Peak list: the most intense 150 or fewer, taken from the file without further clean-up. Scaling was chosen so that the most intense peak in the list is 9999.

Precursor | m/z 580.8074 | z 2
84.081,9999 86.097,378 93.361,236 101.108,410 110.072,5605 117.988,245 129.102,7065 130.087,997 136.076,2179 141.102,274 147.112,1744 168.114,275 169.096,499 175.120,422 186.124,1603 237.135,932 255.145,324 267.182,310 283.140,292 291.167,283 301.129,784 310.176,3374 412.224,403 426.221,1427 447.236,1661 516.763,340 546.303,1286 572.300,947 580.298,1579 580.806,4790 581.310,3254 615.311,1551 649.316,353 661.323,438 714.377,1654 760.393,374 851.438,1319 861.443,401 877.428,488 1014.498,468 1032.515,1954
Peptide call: KGNTVDVHYK [secure]
Molecular formula: C51H81N15O16
Calculated monoisotopic mass: 1159.5986 Da
Precursor mass error: +1.4 ppm
Explained intensity: 92%
Backbone bonds with an ion: 9 of 9
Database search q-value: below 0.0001
Protein: Cyclase/dehydrase (MXAN_4454, Q1D3Z8)
Order not shown by the fragments: none
Annotated peaks: 84.081 = imm. K-NH3, 129.102 = y(1)-H2O, 110.072 = imm. H, 580.806 = prec^2+, 310.176 = y(2), 581.310 = prec^2+ isotope, 136.076 = imm. Y, 1032.515 = y(9), 147.112 = y(1), 447.236 = y(3), 714.377 = b(7), 186.124 = b(2), 615.311 = b(6), 426.221 = b(8)^2+, 851.438 = b(8), 546.303 = y(4), 130.087 = y(1)-NH3, 572.300 = prec-NH3^2+, 237.135 = internal VH, 301.129 = internal HY, 169.096 = b(2)-NH3, 1014.498 = b(9), 661.323 = y(5), 101.108 = a(1), 861.443 = y(7), 760.393 = y(6), 516.763 = y(9)^2+, 283.140 = b(3)-NH3, 168.114 = b(2)-H2O

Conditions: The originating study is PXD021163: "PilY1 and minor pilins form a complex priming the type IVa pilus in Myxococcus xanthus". The origin of the sample is Myxococcus xanthus DK 1622. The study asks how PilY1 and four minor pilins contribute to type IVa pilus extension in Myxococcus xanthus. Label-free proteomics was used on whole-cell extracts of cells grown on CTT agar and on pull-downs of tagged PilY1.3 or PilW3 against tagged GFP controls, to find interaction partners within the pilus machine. Proteins were digested with trypsin. Instrument = Q Exactive.